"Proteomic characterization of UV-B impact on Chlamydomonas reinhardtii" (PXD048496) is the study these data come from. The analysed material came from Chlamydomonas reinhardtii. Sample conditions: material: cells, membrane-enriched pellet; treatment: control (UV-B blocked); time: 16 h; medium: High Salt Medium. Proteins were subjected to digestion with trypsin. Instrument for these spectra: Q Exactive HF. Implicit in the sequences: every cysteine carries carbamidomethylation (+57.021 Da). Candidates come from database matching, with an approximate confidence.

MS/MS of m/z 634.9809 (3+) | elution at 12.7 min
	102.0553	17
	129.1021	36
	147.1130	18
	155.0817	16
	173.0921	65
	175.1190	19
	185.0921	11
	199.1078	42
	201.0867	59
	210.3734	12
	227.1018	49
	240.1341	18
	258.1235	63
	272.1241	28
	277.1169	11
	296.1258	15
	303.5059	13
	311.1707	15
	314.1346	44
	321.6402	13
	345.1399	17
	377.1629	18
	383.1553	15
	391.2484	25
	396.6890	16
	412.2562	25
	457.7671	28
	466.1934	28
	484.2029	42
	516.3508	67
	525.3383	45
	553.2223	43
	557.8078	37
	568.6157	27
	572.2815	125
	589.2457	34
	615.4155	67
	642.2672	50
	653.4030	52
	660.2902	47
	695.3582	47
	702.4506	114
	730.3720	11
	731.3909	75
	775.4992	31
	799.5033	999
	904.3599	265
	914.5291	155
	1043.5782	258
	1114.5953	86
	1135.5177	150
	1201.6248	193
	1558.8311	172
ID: AEPESSTSAEDPSVKLQK - 0.99
Modified residues: none
Molecular formula: C79H131N21O33
Calculated monoisotopic mass: 1901.9218 Da
Intensity explained: 65%
Backbone bonds with an ion: 11 of 17
Protein's organism: Chlamydomonas reinhardtii
Neutral mass: 1901.921 Da
Ion assignments:
  147.1130 y1
  516.3508 y4
  615.4155 y5
  702.4506 y6
  799.5033 y7
  914.5291 y8
  457.7671 y8²⁺
  1043.5782 y9
  1114.5953 y10
  557.8078 y10²⁺
  1201.6248 y11
  695.3582 y13²⁺
  201.0867 b2
  129.1021 y1-H2O
  391.2484 y7-H2O²⁺
  730.3720 y14-NH3²⁺
  173.0921 a2
  185.0921 int PS
  199.1078 int EP-CO
  227.1018 int EP
  296.1258 int PES-H2O
  314.1346 int PES
  412.2562 int PSVK
  525.3383 int PSVKL
  589.2457 int PESSTS
  102.0553 Imm-E